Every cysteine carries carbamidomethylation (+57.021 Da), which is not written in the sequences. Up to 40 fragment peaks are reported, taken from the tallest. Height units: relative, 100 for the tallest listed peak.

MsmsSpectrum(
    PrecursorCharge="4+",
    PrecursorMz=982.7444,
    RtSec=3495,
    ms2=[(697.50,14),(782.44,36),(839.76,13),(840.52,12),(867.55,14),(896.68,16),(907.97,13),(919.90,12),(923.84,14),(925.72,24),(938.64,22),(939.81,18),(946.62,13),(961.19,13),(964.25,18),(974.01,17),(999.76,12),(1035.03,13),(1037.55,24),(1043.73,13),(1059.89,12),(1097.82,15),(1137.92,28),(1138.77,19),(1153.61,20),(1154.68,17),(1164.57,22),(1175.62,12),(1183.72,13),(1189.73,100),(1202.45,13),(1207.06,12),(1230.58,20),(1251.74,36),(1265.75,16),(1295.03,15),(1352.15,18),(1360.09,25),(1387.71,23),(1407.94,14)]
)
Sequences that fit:
1. ENASRYGFDIPEIWIEPGRSLVGDAGTTLYTVGSQK picked at isotope +1 (prob. 85%)
2. anything else (prob. 15%)
Formula: C175H268N46O57 | Theoretical neutral mass: 3925.9486 Da | Explained intensity: 28% | Bond coverage: 6 of 35 | From protein: Diaminopimelate decarboxylase (lysA, P23630) | Location: 275-310 | Organism: Bacillus subtilis | Residues the ladder does not order: E1-I10, P11-I15, P17-A25, G26-L29, Y30-G33, S34-K36
Peak assignments: 782.44 is y(7); 1154.68 is y(11); 1153.61 is b(10); 896.68 is b(15) 2+; 961.19 is b(16) 2+; 1189.73 is b(33) 3+; 1265.75 is b(22) 2+ or y(24)-H2O 2+

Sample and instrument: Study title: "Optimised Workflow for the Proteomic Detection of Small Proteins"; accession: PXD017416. Taxon: Bacillus subtilis subsp. subtilis str. 168. Sample details: strain: 168 trp+; material: cells (intracellular proteins); extract: Lys-C digest; method: LTQ Orbitrap Elite, CID. Tandem mass spectra were obtained by CID. Fragment m/z values are accurate only to about 0.5.